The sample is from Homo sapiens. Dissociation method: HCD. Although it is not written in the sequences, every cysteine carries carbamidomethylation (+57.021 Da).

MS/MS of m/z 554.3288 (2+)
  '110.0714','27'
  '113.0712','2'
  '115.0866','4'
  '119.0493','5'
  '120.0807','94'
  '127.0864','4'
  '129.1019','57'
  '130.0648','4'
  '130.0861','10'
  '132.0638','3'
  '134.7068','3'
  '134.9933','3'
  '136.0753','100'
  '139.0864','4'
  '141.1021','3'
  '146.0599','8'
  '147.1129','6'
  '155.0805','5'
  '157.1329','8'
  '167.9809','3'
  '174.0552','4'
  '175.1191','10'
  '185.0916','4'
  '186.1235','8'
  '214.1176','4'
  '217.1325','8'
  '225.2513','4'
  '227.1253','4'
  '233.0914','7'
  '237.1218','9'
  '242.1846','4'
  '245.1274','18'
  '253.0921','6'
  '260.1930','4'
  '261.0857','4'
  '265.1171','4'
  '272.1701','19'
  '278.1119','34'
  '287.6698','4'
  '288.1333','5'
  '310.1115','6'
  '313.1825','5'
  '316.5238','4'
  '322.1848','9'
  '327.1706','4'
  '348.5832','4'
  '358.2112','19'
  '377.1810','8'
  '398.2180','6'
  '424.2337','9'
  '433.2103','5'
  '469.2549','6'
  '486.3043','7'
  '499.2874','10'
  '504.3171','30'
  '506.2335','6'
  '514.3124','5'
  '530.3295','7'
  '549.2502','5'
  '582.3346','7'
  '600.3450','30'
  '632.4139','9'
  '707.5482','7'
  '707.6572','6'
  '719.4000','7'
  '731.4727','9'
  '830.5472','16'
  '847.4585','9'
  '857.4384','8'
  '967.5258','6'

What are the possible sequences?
{"YNVVKPFLK": "secure, 99%"}

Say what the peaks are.
120.0807 immonium F, 129.1019 y1-H2O, 130.0861 y1-NH3, 136.0753 immonium Y, 147.1129 y1, 186.1235 int NV-CO, 214.1176 int NV, 217.1325 int PF-CO, 242.1846 y2-H2O, 245.1274 int PF, 260.1930 y2, 261.0857 b2-NH3, 278.1119 b2, 358.2112 int PFL, 377.1810 b3, 486.3043 y4-H2O, 504.3171 y4, 632.4139 y5, 731.4727 y6, 830.5472 y7

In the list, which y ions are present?
y1, y2, y4, y5, y6 and y7.

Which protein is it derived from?
Retinaldehyde-binding protein 1 (RLBP1, P12271), residues 251 to 259.